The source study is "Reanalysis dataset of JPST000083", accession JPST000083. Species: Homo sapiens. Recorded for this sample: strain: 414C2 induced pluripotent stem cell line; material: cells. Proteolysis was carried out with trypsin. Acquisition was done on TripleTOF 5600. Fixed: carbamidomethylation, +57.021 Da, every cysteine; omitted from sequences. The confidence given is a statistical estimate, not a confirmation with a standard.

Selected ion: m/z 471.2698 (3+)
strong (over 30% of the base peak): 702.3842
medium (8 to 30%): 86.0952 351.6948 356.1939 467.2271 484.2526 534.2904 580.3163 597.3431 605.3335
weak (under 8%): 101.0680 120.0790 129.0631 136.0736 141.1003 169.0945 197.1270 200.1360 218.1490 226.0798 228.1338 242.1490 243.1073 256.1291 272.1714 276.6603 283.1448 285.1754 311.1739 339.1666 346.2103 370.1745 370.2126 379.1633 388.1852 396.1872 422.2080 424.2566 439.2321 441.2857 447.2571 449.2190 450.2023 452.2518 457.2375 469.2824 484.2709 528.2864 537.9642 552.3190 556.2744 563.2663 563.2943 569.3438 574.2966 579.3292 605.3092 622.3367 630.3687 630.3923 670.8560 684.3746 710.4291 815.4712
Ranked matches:
1. GALQNIIPASTGAAK - 0.99
Theoretical neutral mass: 1410.7831 Da
Intensity explained: 74%
From protein: Glyceraldehyde-3-phosphate dehydrogenase (GAPDH, P04406)
Neutral mass: 1410.788 Da
Residues whose order the peaks leave open: G1-L3, G12-A13, A14-K15
Ion assignments: 86.10 [immonium L/I], 218.15 [y2], 228.13 [int. NI], 242.15 [b3], 256.13 [int. PAS], 346.21 [y4], 351.69 [y8++], 356.19 [int. LQN], 370.21 [b4], 447.26 [y5], 467.23 [b5-NH3], 469.28 [int. LQNI], 484.25 [b5], 534.29 [y6], 569.34 [a6], 579.33 [b6-H2O], 580.32 [b6-NH3], 597.34 [b6], 605.33 [y7], 684.37 [y8-H2O], 702.38 [y8], 710.43 [b7], 815.47 [y9]